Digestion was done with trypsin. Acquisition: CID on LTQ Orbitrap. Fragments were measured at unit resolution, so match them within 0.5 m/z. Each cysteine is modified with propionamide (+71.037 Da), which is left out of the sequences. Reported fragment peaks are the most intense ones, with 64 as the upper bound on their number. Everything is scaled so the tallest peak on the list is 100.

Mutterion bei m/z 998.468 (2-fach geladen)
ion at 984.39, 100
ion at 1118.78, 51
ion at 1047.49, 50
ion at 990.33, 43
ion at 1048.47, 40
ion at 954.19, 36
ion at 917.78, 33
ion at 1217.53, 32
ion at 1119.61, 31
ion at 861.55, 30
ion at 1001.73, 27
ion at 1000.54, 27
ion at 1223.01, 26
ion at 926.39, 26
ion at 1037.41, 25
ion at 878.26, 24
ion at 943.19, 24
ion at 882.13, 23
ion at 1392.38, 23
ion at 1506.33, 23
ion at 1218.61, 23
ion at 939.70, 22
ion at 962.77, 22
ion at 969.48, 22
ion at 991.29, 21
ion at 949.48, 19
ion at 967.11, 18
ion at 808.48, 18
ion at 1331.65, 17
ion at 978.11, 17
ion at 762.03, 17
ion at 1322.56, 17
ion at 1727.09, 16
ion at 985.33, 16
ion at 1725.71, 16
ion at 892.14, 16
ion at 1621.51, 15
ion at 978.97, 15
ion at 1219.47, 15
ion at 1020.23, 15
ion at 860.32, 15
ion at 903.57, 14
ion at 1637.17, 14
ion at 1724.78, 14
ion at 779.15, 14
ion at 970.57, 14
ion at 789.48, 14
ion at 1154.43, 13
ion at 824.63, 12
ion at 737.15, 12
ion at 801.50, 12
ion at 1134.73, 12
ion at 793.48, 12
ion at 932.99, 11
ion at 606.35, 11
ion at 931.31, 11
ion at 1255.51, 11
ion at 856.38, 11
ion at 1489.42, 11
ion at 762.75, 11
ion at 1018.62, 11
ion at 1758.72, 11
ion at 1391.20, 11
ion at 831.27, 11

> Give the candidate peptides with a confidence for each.
AYGENMLVAGSNLADMSPR, probability 99%

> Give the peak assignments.
- 779.15: b7
- 789.48: y7
- 860.32: b8-18
- 878.26: b8
- 903.57: y8
- 931.31: b9-18
- 949.48: b9
- 990.33: y9
- 991.29: y9 isotope
- 1047.49: y10
- 1048.47: y10 isotope
- 1118.78: y11
- 1119.61: y11 isotope
- 1217.53: y12
- 1218.61: y12 isotope
- 1724.78: b17
- 1725.71: b17 isotope